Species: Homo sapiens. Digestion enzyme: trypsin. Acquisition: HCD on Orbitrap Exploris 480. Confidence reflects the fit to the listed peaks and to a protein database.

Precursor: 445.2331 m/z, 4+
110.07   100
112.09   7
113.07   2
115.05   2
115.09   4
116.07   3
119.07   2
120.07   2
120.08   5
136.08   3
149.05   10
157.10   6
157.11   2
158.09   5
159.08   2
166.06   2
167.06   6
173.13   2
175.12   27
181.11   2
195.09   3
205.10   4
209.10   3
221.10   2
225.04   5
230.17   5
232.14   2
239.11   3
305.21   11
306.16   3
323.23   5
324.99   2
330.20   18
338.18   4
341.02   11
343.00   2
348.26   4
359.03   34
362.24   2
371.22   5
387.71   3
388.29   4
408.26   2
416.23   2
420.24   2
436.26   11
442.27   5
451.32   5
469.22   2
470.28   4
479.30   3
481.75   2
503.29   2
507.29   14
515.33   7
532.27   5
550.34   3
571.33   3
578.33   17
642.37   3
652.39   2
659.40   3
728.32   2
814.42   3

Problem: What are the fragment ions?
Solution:
175.12 → y1 +R
659.40 → y6
330.20 → y6++
387.71 → y7++ +N(deam)
416.23 → y8++ +G
481.75 → y9++ +M
532.27 → y10++ +T
436.26 → b1 +(tmtpro)-M
507.29 → b2 +A
578.33 → b3 +A
157.11 → y1-H2O
158.09 → y1-NH3
371.22 → y3-NH3
470.28 → y4-NH3
571.33 → y5-NH3
642.37 → y6-NH3
814.42 → y8-NH3
408.26 → a1
479.30 → a2
550.34 → a3
157.10 → int VG
181.11 → int AH-CO
209.10 → int AH
221.10 → int HT-H2O
239.11 → int HT
110.07 → immonium H
112.09 → immonium R-NH3
305.21 → tag ion

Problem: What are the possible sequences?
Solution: (tmtpro)-MAAHTMGN(deam)ATVGRR (very high, 99%)

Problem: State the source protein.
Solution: Lamina-associated polypeptide 2, isoform alpha (TMPO, P42166), residues 638 to 651.

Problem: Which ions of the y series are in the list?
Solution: y1, y6, y7, y8, y9 and y10.